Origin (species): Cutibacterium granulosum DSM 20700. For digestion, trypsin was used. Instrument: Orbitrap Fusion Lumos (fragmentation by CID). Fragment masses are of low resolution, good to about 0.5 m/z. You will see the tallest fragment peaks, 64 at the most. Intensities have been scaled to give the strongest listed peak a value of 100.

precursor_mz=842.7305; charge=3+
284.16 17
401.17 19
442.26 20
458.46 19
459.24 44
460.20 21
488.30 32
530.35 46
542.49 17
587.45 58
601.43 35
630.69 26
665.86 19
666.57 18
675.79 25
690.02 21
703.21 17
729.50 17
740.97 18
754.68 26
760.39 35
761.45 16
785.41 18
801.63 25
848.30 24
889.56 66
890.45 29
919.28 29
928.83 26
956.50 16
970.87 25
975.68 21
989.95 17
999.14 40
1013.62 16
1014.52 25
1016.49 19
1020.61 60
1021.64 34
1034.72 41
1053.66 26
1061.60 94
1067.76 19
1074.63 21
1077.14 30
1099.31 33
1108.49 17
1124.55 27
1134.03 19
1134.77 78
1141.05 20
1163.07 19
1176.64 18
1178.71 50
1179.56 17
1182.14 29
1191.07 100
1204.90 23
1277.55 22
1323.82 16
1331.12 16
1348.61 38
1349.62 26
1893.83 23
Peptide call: TC[Carbamidomethyl]LLVDDMIDTAGTMC[Carbamidomethyl]QAAQALK, probability 0.99
Calculated monoisotopic mass: 2525.1634 Da; Precursor mass error: +2.5 ppm; Intensity explained: 49%; Cleavages seen: 14 of 22; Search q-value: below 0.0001; Protein: Ribose-phosphate pyrophosphokinase (prs, U1F756); Taxon: Cutibacterium granulosum; Neutral mass: 2525.170 Da
What each peak is: 442.26 (y_4-NH3) | 459.24 (y_4) | 488.30 (b_4) | 530.35 (y_5) | 587.45 (b_5) | 601.43 (y_6) | 665.86 (b_12-H2O^2+) | 675.79 (y_13^2+) | 703.21 (b_13^2+) | 729.50 (y_7) | 889.56 (y_8) | 890.45 (y_8 13C) | 970.87 (y_18^2+) | 989.95 (b_18-H2O^2+) | 999.14 (b_18^2+) | 1020.61 (y_9) | 1021.64 (y_9 13C) | 1034.72 (b_19^2+) | 1061.60 (b_9) | 1067.76 (y_20-H2O^2+) | 1134.03 (b_21^2+) | 1176.64 (b_10) | 1178.71 (y_11) | 1179.56 (y_11 13C) | 1277.55 (b_11) | 1348.61 (b_12) | 1349.62 (b_12 13C)